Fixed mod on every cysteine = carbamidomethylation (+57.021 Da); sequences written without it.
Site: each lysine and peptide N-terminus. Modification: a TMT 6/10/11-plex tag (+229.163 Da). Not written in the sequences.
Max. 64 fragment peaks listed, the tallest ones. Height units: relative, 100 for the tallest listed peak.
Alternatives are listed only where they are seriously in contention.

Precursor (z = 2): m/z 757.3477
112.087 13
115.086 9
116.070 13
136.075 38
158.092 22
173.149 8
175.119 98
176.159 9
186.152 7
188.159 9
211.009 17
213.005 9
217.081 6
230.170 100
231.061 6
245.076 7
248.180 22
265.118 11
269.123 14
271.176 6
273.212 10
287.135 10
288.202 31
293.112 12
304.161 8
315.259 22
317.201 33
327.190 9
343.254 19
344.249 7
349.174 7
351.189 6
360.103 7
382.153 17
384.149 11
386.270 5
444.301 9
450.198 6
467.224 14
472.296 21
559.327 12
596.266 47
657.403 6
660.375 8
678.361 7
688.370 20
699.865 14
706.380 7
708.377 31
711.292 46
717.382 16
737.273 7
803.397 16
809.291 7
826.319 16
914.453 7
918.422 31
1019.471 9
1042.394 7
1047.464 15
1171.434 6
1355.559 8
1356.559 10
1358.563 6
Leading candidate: LESEN[+0.9840]DEYER
Reliability: very strong
Formula: C60[13C]4H97N14[15N]O27
Calculated monoisotopic mass: 1512.6783 Da
Source protein: Pre-mRNA-processing factor 6 (PRPF6, O94906)
Protein positions: 651-660
Species: Homo sapiens
Residues whose order the peaks leave open: none
Assignments: imm. R-NH3 (112.087) | imm. Y (136.075) | y1-NH3 (158.092) | y1 (175.119) | int ES (217.081) | cleaved tag (230.170) | int N[+0.9840]D (231.061) | int EN[+0.9840] (245.076) | int EY-CO (265.118) | y2-NH3 (287.135) | int EY (293.112) | y2 (304.161) | a1 (315.259) | b1 (343.254) | int EN[+0.9840]D (360.103) | a2 (444.301) | y3-NH3 (450.198) | y3 (467.224) | b2 (472.296) | b3 (559.327) | y4 (596.266) | a4 (660.375) | b4 (688.370) | y5 (711.292) | b5 (803.397) | y6-NH3 (809.291) | y6 (826.319) | b6 (918.422) | a7 (1019.471) | y8 (1042.394) | b7 (1047.464) | y9 (1171.434)

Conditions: Sample origin: Homo sapiens. Conditions of this sample: strain: MIA PaCa-2; material: cells. Cleavage enzyme: trypsin. Spectrometer: Q Exactive.